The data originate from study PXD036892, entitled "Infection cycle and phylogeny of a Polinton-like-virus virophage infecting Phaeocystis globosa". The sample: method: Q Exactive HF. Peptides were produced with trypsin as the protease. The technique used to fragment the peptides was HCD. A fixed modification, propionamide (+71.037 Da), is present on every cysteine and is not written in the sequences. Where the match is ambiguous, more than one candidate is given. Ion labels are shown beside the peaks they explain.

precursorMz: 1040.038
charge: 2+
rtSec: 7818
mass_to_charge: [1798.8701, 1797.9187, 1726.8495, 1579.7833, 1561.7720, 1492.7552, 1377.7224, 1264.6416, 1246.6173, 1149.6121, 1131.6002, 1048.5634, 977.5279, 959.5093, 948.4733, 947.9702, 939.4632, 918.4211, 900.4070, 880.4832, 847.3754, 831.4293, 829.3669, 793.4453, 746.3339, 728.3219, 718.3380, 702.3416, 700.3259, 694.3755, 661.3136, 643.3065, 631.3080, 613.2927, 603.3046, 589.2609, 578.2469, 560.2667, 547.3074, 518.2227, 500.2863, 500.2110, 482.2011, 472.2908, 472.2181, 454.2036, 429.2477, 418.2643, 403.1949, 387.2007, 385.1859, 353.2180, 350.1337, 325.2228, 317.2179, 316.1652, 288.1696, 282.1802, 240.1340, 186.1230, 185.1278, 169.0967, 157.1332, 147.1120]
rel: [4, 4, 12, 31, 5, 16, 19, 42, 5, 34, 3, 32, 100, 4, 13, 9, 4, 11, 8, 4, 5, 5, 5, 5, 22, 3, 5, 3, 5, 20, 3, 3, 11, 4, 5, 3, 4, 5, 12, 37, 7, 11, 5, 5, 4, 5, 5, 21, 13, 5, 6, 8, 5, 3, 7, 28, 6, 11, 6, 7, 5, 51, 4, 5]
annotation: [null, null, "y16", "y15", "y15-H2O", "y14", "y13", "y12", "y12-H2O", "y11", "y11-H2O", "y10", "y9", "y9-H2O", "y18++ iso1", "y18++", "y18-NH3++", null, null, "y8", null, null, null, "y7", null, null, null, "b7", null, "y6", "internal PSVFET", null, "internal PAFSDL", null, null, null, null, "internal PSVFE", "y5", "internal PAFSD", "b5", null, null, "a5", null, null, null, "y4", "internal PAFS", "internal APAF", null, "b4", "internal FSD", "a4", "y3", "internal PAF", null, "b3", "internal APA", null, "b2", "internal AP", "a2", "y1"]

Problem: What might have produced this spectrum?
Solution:
1. LAPAFSDLDTAPSVFETGIK (confidence 0.99)